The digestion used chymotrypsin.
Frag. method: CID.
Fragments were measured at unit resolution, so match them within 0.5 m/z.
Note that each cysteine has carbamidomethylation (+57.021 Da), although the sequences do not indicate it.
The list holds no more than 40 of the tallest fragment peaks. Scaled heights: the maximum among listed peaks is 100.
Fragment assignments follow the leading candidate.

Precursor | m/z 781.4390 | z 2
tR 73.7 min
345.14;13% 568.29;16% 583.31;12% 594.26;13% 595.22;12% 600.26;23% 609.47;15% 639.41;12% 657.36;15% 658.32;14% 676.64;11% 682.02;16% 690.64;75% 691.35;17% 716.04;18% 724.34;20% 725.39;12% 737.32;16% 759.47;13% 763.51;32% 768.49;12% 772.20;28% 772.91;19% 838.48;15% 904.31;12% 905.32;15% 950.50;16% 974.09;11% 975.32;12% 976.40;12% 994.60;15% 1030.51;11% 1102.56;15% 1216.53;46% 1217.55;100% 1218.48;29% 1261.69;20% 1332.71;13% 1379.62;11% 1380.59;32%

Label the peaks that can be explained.
568.29 y(5) | 724.34 y(7) | 950.50 y(9) | 583.31 y(11) 2+ | 1261.69 y(12) | 1332.71 y(13) | 838.48 b(8) | 994.60 b(10) | 716.04 b(14) 2+ | 594.26 b(6)-H2O

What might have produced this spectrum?
TKAPVDLLGVAHNNL
Certainty: almost certain
Also possible: n/a

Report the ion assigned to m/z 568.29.
The peak at m/z 568.29 is y(5): the last 5 residues (AHNNL), charge 1+.

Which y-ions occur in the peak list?
y5, y7, y9, y11, y12 and y13.

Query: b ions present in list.
b8, b10 and b14.